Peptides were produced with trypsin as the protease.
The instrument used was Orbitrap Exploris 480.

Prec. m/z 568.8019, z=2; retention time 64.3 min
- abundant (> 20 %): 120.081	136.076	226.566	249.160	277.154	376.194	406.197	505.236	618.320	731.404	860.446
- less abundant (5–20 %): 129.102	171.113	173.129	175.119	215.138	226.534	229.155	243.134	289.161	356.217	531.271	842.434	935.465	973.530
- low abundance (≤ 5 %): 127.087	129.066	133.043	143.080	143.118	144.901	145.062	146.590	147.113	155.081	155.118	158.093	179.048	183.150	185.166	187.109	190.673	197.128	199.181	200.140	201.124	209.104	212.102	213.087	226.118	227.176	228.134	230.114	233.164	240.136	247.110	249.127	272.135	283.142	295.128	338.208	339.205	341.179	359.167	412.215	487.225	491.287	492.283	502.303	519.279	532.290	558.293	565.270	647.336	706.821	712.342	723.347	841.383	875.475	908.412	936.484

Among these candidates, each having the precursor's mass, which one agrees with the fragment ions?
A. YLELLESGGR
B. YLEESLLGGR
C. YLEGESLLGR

A

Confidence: 99%
Interpreted peaks:
136.076 Imm-Y
249.160 a2
860.446 y8
618.320 y6
731.404 y7
277.154 b2
505.236 y5
376.194 y4
406.197 b3
243.134 int LE
973.530 y9
289.161 y3
175.119 y1
842.434 y8-H2O
215.138 int LE-CO
356.217 int LEL
487.225 y5-H2O
519.279 b4
199.181 int LL-CO
359.167 y4-NH3
158.093 y1-NH3
338.208 int LEL-H2O
272.135 y3-NH3
227.176 int LL
145.062 int SG
491.287 a4